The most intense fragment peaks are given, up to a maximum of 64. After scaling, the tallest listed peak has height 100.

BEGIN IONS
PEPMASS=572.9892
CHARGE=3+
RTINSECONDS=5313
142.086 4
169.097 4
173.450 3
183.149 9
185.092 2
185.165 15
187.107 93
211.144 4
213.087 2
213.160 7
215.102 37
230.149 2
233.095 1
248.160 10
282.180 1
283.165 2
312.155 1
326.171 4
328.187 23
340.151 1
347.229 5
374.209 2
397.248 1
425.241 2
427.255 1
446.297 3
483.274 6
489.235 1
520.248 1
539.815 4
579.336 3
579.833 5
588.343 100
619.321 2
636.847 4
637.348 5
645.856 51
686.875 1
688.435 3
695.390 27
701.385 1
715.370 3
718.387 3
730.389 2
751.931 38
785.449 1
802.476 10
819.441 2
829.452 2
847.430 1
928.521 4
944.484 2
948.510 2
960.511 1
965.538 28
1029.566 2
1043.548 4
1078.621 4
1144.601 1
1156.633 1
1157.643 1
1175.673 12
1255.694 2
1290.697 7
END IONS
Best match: DVLVDPIYNNKVVTK
Reliability: almost certain
Molecular formula: C78H129N19O24 | Intensity explained: 91% | Species: [Clostridium] asparagiforme | Measured neutral mass: 1715.946 Da
Marked peaks:
| m/z | ion |
|---|---|
| 588.343 | y10^2 |
| 187.107 | a2 |
| 645.856 | y11^2 |
| 751.931 | y13^2 |
| 215.102 | b2 |
| 965.538 | y8 |
| 695.390 | y12^2 |
| 328.187 | b3 |
| 185.165 | internal VL-CO |
| 1175.673 | y10 |
| 248.160 | y2 |
| 802.476 | y7 |
| 183.149 | internal PI-CO |
| 1290.697 | y11 |
| 213.160 | internal VL |
| 483.274 | y8^2 |
| 347.229 | y3 |
| 579.833 | y10-NH3^2 |
| 637.348 | y11-NH3^2 |
| 211.144 | internal PI |
| 1078.621 | y9 |
| 539.815 | y9^2 |
| 326.171 | internal DPI |
| 636.847 | y11-H2O^2 |
| 688.435 | y6 |
| 446.297 | y4 |
| 579.336 | y10-H2O^2 |
| 213.087 | internal DP |
| 730.389 | internal PIYNNK |
| 230.149 | y2-H2O |
| 948.510 | y8-NH3 |
| 185.092 | internal DP-CO |
| 425.241 | internal LVDP |
| 374.209 | internal PIY |
| 520.248 | internal YNNK |
| 489.235 | internal DPIY |
| 312.155 | internal VDP |
| 785.449 | y7-NH3 |
| 427.255 | b4 |
| 686.875 | y12-NH3^2 |

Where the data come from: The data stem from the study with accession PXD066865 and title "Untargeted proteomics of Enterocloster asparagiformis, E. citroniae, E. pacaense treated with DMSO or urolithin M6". Recorded for this sample: material: cell lysate; treatment: vehicle (DMSO); time: 4 h. The sample was digested using trypsin. Measured on Orbitrap Fusion.